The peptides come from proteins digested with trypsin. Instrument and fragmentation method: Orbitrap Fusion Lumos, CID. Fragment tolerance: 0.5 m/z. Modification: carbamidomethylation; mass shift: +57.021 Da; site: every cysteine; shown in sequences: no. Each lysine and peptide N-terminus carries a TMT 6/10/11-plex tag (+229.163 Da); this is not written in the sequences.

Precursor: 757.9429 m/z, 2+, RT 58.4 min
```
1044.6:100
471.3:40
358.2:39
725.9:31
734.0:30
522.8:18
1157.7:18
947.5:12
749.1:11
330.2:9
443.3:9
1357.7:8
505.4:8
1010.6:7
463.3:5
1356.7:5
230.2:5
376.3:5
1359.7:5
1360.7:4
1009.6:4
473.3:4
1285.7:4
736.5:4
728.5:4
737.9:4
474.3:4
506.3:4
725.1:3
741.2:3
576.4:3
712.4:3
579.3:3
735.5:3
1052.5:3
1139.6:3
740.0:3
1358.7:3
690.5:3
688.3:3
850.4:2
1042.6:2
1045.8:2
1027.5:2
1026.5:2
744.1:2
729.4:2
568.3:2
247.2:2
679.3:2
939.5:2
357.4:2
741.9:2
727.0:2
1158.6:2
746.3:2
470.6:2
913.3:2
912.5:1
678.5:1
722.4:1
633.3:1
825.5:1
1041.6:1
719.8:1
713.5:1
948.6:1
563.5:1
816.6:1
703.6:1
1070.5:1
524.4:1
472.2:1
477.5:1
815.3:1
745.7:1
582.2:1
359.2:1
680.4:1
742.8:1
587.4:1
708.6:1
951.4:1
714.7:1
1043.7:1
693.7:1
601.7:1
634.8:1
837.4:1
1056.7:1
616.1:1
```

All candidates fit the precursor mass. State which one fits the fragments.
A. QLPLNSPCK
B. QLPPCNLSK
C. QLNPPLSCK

B

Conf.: 99%
Annotation:
y1: 376.3
y2: 463.3
y3: 576.4
y4: 690.5
y5: 850.4
y6: 947.5
y7: 1044.6
y7^2: 522.8
y8: 1157.7
y8^2: 579.3
b1: 358.2
b2: 471.3
b3: 568.3
b7: 1052.5
b8: 1139.6
y7-18: 1026.5
y7-17: 1027.5
a1: 330.2
a2: 443.3
parent-18^2: 749.1
b2 M+1: 472.2
y6 M+1: 948.6
y7 M+1: 1045.8
y8 M+1: 1158.6